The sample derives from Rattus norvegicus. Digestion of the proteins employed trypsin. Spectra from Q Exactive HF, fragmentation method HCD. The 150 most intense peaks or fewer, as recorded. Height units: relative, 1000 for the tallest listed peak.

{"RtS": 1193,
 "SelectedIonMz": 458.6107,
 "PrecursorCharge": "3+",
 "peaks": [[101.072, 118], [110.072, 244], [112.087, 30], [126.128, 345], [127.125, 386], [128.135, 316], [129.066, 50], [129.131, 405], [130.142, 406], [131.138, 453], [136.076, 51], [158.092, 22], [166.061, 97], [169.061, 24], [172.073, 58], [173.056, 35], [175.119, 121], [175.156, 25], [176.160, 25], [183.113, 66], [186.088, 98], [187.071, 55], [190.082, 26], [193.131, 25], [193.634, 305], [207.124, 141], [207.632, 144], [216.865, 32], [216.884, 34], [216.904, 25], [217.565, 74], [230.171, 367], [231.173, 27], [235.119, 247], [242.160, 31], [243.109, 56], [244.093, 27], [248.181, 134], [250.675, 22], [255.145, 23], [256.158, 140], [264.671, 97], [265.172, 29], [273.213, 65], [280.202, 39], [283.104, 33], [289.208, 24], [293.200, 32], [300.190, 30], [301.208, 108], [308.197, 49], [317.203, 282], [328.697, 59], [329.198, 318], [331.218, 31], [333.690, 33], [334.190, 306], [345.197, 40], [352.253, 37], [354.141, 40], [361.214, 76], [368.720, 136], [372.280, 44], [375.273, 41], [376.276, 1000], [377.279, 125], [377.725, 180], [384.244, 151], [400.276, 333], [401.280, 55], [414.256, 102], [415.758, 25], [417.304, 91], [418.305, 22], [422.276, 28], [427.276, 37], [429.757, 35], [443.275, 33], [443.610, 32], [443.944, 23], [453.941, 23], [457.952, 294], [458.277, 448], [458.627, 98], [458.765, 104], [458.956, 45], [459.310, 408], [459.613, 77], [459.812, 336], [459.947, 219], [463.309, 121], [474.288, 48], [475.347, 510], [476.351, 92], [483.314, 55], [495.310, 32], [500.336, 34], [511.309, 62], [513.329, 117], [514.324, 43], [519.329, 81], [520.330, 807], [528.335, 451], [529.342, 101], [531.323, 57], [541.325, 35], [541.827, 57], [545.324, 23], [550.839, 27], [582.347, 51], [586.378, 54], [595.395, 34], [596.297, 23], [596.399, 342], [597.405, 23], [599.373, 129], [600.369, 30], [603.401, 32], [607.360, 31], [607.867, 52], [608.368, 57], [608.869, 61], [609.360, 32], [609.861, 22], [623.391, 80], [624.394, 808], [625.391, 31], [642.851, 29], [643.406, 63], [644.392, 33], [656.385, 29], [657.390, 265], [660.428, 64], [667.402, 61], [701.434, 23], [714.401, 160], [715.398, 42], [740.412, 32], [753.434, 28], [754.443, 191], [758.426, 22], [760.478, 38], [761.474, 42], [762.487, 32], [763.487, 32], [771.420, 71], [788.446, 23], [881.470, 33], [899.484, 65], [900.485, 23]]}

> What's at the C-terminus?
Lysine, K.

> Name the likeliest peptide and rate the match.
(tmt)-AVQADGQVK(tmt)
Confidence: 99%

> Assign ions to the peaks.
immonium Q	101.072
reporter	126.128
reporter	127.125
reporter	128.135
reporter	129.131
reporter	130.142
reporter	131.138
whole tag	230.171
whole tag iso1	231.173
internal-ADG	244.093
a1	273.213
b1	301.208
a2	372.280
y1	376.276
y1 iso1	377.279
b2	400.276
b2 iso1	401.280
y2	475.347
y2 iso1	476.351
a3	500.336
b3-NH3	511.309
b3	528.335
b3 iso1	529.342
b4-NH3	582.347
y3-NH3	586.378
b4	599.373
y3	603.401
y4-NH3	643.406
y4	660.428
b5	714.401
b5 iso1	715.398
y5-NH3	758.426
b6	771.420
b7-H2O	881.470
b7	899.484
b7 iso1	900.485

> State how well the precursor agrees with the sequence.
Taking 458.6099 as the calculated m/z, the error equals +1.6 ppm.

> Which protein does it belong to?
Programmed cell death 6-interacting protein (Pdcd6ip, Q9QZA2), residues 507 to 515.

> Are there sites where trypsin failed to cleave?
Missed sites: 0.

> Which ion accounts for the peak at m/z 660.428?
Ion: y4. m/z: 660.428. Corresponds to the last 4 residues (GQVK), charge 1+.